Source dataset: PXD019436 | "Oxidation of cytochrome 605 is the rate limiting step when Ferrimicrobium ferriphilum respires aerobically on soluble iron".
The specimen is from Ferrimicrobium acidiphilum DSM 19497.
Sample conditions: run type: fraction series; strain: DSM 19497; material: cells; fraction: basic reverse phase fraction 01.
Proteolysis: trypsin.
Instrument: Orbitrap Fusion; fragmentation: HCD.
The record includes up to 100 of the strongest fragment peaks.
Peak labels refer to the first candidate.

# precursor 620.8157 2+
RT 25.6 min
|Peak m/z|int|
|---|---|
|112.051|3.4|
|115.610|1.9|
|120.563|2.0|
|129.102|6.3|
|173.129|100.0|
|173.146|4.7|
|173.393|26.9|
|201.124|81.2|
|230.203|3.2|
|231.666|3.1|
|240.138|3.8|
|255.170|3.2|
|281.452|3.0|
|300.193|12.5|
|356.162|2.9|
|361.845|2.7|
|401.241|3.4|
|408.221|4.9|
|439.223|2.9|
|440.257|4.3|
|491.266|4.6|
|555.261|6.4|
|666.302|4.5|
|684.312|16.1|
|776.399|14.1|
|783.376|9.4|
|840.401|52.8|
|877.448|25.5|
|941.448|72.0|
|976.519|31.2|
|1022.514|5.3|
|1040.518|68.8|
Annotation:
408.221 y3 +FNK
555.261 y4 +M[+15.9949]
684.312 y5 +E
783.376 y6 +V
840.401 y7 +G
941.448 y8 +T
1040.518 y9 +V
201.124 b2 +TV
300.193 b3 +V
401.241 b4 +T
129.102 y1-H2O
491.266 y4-CH4SO
666.302 y5-H2O
776.399 y7-CH4SO
877.448 y8-CH4SO
976.519 y9-CH4SO
1022.514 y9-H2O
440.257 b5-H2O
173.129 a2
Candidate: TVVTGVEM[+15.9949]FNK - confident, 99%
Modified residues: oxidation on M8
Formula: C54H89N13O18S
Share of listed intensity explained: 89%
Bonds covered: 7 of 10
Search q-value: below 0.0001
From protein: Elongation factor Tu (tuf, A0A0D8FWX0)
Position in protein: 255-265
Species: Ferrimicrobium acidiphilum
Precursor neutral mass: 1239.617 Da